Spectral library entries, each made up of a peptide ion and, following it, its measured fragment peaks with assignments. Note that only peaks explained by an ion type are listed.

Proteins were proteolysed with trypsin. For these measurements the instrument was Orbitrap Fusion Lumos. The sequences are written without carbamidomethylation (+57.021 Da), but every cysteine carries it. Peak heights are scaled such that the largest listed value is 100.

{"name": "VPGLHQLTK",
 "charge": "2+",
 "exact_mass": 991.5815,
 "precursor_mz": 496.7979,
 "mz": [110.071, 129.102, 130.086, 147.113, 155.081, 169.133, 197.128, 230.150, 248.160, 254.149, 266.123, 268.165, 308.171, 313.682, 361.244, 379.206, 405.224, 436.230, 438.259, 438.754, 471.294, 472.279, 489.302, 533.283, 608.353, 626.360, 632.346, 646.366, 739.445, 778.457, 796.466, 893.519],
 "intensity": [3, 8, 4, 7, 5, 4, 3, 2, 5, 2, 2, 2, 1, 1, 1, 2, 3, 3, 4, 2, 2, 2, 5, 6, 1, 12, 3, 6, 2, 1, 29, 100],
 "label": ["Imm-H", "y1-H2O", "y1-NH3", "y1", "int. PG", "a2", "b2", "y2-H2O", "y2", "b3", "int. HQ", "int. PGL", "int. GLH", "y5++", "y3", "int. LHQ", "int. PGLH", "int. GLHQ", "y8-H2O++", "y8-NH3++", "y4-H2O", "y4-NH3", "y4", "int. PGLHQ", "y5-H2O", "y5", "b6", "int. PGLHQL", "y6", "y7-H2O", "y7", "y8"]}
How sure: 99%

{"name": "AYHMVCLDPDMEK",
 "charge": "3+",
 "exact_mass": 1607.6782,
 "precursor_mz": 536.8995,
 "mz": [104.053, 110.071, 129.102, 130.086, 133.043, 147.113, 258.145, 276.155, 328.114, 344.127, 354.155, 372.166, 389.147, 407.194, 473.171, 475.212, 503.205, 522.222, 574.278, 602.273, 619.275, 734.304, 734.312, 762.304, 847.388],
 "intensity": [5, 12, 10, 7, 16, 15, 7, 7, 6, 12, 5, 34, 6, 20, 13, 5, 29, 13, 14, 29, 100, 16, 12, 28, 5],
 "label": ["Imm-M", "Imm-H", "y1-H2O", "y1-NH3", "Imm-C(cam)", "y1", "y2-H2O", "y2", "int. DPD", "int. PDM", "b3-H2O", "b3", "int. CLD", "y3", "int. PDME", "a4", "b4", "y4", "a5", "b5", "y5", "y6", "a6", "b6", "y7"]}
How sure: 99%

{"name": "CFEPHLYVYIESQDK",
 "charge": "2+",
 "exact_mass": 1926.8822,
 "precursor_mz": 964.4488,
 "mz": [110.071, 129.102, 130.086, 136.076, 147.113, 207.124, 223.155, 235.118, 249.160, 251.148, 262.138, 277.154, 280.111, 308.107, 348.202, 372.186, 373.172, 437.148, 477.229, 511.266, 588.263, 606.271, 610.332, 643.269, 671.260, 719.358, 746.379, 756.351, 773.396, 784.343, 882.415, 947.410, 981.489, 1046.477, 1144.556, 1209.524, 1257.635, 1322.623, 1394.682, 1491.737],
 "intensity": [64, 19, 15, 18, 24, 30, 13, 91, 14, 32, 55, 18, 100, 55, 28, 12, 23, 45, 71, 24, 11, 41, 30, 13, 44, 32, 12, 32, 30, 36, 64, 23, 31, 30, 71, 18, 44, 18, 14, 29],
 "label": ["Imm-H", "y1-H2O", "y1-NH3", "Imm-Y", "y1", "int. PH-CO", "int. HL-CO", "int. PH", "int. LY-CO", "int. HL", "y2", "int. LY", "a2", "b2", "int. PHL", "y3-H2O", "y3-NH3", "b3", "y4", "int. PHLY", "y5-H2O", "y5", "int. PHLYV", "a5", "b5", "y6", "y12++", "a6", "int. PHLYVY", "b6", "y7", "b7", "y8", "b8", "y9", "b9", "y10", "b10", "y11", "y12"]}
How sure: 99%